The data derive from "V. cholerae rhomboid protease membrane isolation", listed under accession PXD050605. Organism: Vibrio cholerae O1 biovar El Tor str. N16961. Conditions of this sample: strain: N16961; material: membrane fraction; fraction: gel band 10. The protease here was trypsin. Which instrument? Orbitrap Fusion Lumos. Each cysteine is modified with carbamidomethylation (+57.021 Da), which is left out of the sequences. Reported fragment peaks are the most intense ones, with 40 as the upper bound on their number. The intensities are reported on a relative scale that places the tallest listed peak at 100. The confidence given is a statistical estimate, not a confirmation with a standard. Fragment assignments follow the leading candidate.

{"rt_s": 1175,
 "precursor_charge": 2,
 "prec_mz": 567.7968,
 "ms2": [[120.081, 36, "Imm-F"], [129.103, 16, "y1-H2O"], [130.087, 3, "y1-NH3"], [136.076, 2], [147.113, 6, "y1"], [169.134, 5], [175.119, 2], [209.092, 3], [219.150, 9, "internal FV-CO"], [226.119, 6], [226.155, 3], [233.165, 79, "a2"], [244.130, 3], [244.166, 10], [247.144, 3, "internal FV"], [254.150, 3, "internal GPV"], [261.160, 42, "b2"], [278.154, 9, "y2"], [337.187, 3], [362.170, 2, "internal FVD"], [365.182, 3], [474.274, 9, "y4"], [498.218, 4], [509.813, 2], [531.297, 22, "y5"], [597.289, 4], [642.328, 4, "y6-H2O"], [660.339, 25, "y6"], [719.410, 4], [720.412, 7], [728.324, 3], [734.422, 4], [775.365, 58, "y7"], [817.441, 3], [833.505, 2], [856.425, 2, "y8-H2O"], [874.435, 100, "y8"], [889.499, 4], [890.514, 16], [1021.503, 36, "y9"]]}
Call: IFVDEGPVMK (almost certain)
Modifications: none | Formula: C52H83N11O15S | Calculated mass: 1133.5791 Da | Matched intensity: 83% | Bonds covered: 8 of 9 | Source protein: Large ribosomal subunit protein uL22 (rplV, Q9KNY9) | Taxon: Vibrio cholerae | Observed mass: 1133.579 Da | Residues the ladder does not order: P7-V8